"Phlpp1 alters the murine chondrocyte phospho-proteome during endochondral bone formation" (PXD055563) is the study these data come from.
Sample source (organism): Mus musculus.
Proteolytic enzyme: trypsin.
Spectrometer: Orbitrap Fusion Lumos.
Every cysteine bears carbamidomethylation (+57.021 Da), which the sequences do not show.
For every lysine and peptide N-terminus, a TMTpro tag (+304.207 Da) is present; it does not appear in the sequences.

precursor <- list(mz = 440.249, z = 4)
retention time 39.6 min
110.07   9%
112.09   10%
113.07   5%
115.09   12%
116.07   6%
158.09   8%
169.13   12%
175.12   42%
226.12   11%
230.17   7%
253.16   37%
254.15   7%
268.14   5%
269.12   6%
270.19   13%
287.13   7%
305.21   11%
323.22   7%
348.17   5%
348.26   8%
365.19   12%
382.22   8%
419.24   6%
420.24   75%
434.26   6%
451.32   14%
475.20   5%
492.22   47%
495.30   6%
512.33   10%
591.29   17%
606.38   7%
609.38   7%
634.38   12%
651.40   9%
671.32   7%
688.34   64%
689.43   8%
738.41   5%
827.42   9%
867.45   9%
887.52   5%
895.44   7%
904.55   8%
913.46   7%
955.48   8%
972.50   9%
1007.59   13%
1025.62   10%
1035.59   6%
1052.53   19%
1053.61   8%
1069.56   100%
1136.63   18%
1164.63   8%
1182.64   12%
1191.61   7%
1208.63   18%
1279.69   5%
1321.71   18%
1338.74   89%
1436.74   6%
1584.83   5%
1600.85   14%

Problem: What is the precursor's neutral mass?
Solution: Subtract 1.00728 from the m/z and multiply the result by 4: 1756.967 Da.

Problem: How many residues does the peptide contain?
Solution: 12 residues.

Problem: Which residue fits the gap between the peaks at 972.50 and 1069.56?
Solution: A gap of 97.06 fits proline (P), residue mass 97.05.

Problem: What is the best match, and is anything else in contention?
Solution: DLRPQRPVGMER
Match confidence: 0.99

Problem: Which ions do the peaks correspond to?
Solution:
  175.12 y1
  492.22 y4
  591.29 y5
  688.34 y6
  972.50 y8
  1069.56 y9
  1338.74 y11
  420.24 b1
  689.43 b3
  158.09 y1-NH3
  287.13 y2-NH3
  475.20 y4-NH3
  671.32 y6-NH3
  827.42 y7-NH3
  955.48 y8-NH3
  1052.53 y9-NH3
  1208.63 y10-NH3
  1321.71 y11-NH3
  1053.61 b6-NH3
  226.12 int. PQ
  254.15 int. PVG
  270.19 int. LR
  382.22 int. RPQ
  495.30 int. LRPQ
  112.09 imm(R-NH3)
  305.21 cleaved tag